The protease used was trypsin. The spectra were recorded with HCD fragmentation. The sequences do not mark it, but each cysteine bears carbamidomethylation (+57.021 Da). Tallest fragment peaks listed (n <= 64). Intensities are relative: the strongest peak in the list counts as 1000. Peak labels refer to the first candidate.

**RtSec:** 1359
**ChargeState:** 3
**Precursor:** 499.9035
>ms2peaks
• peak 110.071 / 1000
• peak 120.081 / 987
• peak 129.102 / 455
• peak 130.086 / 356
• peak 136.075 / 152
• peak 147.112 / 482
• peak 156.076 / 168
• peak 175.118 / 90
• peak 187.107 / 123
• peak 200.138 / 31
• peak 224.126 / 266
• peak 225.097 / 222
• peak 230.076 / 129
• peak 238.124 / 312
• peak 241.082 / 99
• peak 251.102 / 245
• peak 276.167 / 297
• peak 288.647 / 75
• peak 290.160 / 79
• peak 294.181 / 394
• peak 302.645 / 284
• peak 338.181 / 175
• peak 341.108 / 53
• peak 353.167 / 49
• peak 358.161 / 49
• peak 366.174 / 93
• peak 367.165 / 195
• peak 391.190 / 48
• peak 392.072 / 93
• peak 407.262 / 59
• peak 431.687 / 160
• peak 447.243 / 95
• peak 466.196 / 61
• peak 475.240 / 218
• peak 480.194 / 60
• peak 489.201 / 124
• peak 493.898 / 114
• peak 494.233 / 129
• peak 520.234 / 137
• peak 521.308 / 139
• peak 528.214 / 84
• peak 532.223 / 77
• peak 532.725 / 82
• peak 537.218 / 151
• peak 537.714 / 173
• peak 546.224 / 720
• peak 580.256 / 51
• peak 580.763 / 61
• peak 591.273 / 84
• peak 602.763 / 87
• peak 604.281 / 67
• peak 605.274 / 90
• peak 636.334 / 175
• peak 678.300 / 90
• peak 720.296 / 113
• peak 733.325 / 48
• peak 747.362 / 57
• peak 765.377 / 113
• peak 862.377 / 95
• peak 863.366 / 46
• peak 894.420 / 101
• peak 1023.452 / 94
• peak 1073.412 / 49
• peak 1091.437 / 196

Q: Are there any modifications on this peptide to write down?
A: Yes, namely deamidation on N8.

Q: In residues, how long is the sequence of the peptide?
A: It contains 12 residues.

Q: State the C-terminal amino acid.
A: K, lysine.

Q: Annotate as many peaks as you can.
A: y1 +K (147.112) | y2 +F (294.181) | y3 +I (407.262) | y4 +N (521.308) | y5 +N(+0.98) (636.334) | y6 +E (765.377) | y7 +E (894.420) | y8 +E (1023.452) | y9++ +H (580.763) | b2 +HS (225.097) | b3 +L (338.181) | b4 +H (475.240) | b4++ (238.124) | b5 +E (604.281) | b5++ (302.645) | b6 +E (733.325) | b6++ (367.165) | b7++ +E (431.687) | b8++ +N(+0.98) (489.201) | b9 +N (1091.437) | b9++ (546.224) | b10++ +I (602.763) | y1-H2O (129.102) | y1-NH3 (130.086) | y6-H2O (747.362) | b6-H2O++ (358.161) | b8-H2O++ (480.194) | b9-H2O++ (537.218) | b9-NH3++ (537.714) | a4 (447.243) | precursor-H2O+++ (493.898) | internal-N(+0.98)N (230.076) | Imm-H (110.071) | Imm-F (120.081) | precursor-H2O+++ iso1 (494.233)

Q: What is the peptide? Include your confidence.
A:
- HSLHEEEN(+0.98)NIFK [98%]

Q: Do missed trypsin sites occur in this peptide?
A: The peptide contains none.

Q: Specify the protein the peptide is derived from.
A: 5-cytosine rRNA methyltransferase NSUN4 (NSUN4, Q96CB9), residues 263 to 274.

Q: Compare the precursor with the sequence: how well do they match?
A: Theoretical m/z 499.9038; mass error -0.6 ppm.